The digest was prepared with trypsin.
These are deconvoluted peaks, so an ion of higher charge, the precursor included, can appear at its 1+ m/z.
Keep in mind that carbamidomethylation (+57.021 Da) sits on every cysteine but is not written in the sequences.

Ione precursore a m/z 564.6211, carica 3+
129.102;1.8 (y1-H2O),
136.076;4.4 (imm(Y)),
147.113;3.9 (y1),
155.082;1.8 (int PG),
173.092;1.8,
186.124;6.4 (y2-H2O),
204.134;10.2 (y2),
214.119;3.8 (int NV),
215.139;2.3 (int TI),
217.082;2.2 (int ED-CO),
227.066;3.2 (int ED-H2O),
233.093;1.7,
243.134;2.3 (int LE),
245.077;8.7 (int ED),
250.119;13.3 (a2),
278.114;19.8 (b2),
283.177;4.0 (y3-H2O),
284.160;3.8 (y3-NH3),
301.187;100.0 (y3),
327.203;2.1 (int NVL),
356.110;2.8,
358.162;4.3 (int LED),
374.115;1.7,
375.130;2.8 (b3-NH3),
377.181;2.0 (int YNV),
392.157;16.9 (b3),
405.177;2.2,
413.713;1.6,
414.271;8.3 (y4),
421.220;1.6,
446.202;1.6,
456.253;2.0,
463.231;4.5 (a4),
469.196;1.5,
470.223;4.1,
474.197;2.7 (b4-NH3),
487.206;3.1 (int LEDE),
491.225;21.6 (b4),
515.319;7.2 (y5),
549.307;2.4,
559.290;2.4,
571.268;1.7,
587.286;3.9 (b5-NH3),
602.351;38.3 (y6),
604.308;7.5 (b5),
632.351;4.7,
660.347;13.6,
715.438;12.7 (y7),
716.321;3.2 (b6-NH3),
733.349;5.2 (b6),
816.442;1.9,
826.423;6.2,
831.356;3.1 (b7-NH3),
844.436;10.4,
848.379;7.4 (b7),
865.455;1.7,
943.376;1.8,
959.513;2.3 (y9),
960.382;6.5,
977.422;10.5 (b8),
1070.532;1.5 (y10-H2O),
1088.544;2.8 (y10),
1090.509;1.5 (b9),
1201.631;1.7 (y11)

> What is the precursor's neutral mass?
Mass (neutral) 1690.841 Da, computed as (m/z − 1.00728) × 3.

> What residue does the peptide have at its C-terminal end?
K, that is, lysine.

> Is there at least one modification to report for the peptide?
No modifications to list.

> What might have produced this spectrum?
NYNVLEDELSTIPGK
Conf.: almost certain

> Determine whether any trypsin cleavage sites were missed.
None were missed.

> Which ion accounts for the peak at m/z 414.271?
For m/z 414.271, the assignment is y4: the last 4 residues (IPGK), charge 1+.

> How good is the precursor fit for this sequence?
Since the calculated m/z is 564.6211, the error works out to +0.1 ppm.

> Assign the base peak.
The signal at m/z 301.187 is annotated y3: the last 3 residues (PGK), charge 1+.